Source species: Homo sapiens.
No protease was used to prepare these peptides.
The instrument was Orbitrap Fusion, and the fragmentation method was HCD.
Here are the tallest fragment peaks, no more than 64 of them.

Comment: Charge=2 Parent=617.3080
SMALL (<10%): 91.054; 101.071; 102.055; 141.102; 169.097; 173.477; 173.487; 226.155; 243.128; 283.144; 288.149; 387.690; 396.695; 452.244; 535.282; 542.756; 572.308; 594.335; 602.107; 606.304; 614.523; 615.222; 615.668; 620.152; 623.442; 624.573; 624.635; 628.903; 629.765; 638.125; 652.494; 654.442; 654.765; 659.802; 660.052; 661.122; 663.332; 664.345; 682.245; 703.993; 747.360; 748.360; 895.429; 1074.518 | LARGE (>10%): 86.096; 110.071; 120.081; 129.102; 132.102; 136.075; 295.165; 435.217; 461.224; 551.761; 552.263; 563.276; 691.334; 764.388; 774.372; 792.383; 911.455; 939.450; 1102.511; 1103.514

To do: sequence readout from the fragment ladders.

The precursor sits at m/z 617.3080 with charge 2+, so the neutral mass is 1232.601 Da.

b series (read from the N-terminus; start 1.007, a proton):
b2 288.149: +287.142 = tentatively M + R, or T + W, order unknown
b3 435.217: +147.068 = F
b4 563.276: +128.059 = Q
b5 691.334: +128.058 = Q
b6 792.383: +101.049 = T
b7 939.450: +147.067 = F
b8 1102.511: +163.061 = Y
Mass difference, last b ion to MH+ minus H2O: 113.09 = L/I

That gives (287.142 Da)FQQTFYL; these steps do not settle the rest. L stands for leucine or isoleucine, which have the same mass.

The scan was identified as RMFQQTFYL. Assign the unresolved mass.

287.142 = RM (calculated 287.142)
The peptide's calculated mass is 1232.601 Da.

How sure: confident, 99%
Ions assigned: 136.08 imm. Y | 939.45 b7 | 120.08 imm. F | 295.17 y2 | 911.46 a7 | 86.10 imm. L/I | 552.26 b8(2+)+i | 792.38 b6 | 551.76 b8(2+) | 563.28 b4 | 691.33 b5 | 774.37 b6-H2O | 1103.51 b8+i | 132.10 y1 | 1102.51 b8 | 764.39 a6 | 461.22 b7-H2O(2+) | 435.22 b3 | 387.69 b6-H2O(2+) | 1074.52 a8 | 101.07 imm. Q | 542.76 b8-H2O(2+) | 535.28 a4 | 396.70 b6(2+) | 288.15 b2